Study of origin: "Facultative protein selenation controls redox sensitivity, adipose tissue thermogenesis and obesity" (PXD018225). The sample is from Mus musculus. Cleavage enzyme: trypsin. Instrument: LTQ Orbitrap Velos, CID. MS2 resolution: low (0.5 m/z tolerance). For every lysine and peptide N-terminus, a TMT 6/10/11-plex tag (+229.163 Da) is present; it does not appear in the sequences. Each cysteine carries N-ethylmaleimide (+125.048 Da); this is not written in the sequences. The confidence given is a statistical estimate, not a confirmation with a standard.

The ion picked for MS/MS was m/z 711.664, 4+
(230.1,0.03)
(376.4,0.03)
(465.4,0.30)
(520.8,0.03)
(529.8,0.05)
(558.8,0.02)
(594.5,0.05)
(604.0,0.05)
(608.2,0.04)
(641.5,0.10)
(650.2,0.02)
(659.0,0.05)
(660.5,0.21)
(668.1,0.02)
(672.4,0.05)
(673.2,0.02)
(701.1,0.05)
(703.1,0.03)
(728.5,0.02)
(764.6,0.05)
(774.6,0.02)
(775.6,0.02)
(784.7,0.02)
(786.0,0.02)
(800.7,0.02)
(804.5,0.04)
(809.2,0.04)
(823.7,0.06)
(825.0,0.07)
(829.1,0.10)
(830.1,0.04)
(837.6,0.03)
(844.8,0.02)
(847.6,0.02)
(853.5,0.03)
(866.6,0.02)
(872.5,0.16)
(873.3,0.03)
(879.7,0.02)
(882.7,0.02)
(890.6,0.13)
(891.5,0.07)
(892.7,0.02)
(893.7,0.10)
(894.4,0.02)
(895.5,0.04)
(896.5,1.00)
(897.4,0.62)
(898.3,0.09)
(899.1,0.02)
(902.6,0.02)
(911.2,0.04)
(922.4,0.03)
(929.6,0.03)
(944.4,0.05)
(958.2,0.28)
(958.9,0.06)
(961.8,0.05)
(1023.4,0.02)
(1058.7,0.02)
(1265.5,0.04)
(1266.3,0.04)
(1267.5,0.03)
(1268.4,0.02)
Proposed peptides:
1. GFCFITFKEEEPVKK (confidence 0.99)
Elemental formula: C123[13C]16H215N23[15N]4O33S | Calculated mass: 2842.6115 Da | Neutral mass: 2842.627 Da | Order taken from the database: G1-F4, P12-K14
Matched peaks: 465.4 y(4)++ | 958.2 b(11)++ | 641.5 y(10)+++ | 829.1 b(9)++ | 893.7 b(10)++ | 659.0 y(7)++ | 594.5 y(6)++ | 961.8 y(10)++ | 764.6 b(8)++ | 911.2 y(9)++ | 809.2 b(4) | 929.6 y(4) | 837.6 y(8)++ | 922.4 b(5) | 376.4 y(1) | 1058.7 y(5) | 1023.4 b(6)